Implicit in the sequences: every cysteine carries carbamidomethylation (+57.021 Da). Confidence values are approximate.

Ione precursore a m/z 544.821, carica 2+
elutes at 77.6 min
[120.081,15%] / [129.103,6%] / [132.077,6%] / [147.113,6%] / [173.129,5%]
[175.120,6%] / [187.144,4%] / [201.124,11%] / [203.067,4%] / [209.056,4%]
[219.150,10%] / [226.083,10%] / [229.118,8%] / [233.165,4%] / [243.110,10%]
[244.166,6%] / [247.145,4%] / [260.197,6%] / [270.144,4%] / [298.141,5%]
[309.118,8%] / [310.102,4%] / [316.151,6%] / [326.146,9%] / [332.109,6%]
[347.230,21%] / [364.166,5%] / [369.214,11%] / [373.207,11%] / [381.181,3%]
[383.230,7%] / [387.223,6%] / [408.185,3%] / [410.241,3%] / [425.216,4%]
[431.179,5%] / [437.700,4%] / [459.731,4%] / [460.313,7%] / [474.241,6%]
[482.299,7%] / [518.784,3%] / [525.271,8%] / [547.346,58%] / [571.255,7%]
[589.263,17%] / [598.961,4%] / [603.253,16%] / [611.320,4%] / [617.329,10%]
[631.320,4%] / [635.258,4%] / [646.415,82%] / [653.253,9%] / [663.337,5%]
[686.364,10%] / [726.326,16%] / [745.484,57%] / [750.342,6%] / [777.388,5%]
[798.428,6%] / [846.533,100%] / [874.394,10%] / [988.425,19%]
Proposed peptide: NQTVVSISLK (prob. 99%)
Formula: C47H85N13O16
Calculated mass: 1087.6237 Da
Intensity explained: 56%
Bonds covered: 8 of 9
Fragment assignments: 147.113: y1 | 260.197: y2 | 347.230: y3 | 460.313: y4 | 547.346: y5 | 646.415: y6 | 745.484: y7 | 846.533: y8 | 243.110: b2 | 129.103: y1-H2O | 226.083: b2-NH3 | 326.146: b3-H2O | 425.216: b4-H2O | 525.271: b5-NH3 | 611.320: b6-H2O | 173.129: int TV-CO | 201.124: int TV | 387.223: int TVVS

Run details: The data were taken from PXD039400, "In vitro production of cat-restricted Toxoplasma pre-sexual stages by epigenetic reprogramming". Organisms in this study: Homo sapiens and Toxoplasma gondii RH. The sample: strain: RH AP2XII-1 mAID / AP2XI-2 mAID; material: infected human foreskin fibroblast cells; genotype: AP2XII-1 and AP2XI-2 conditional double knockdown (auxin-inducible degron); treatment: indole-3-acetic acid (AP2 depletion); time: 48 h; medium: DMEM with 10% fetal bovine serum. Enzymatic digestion was performed using trypsin. Run on Q Exactive HF.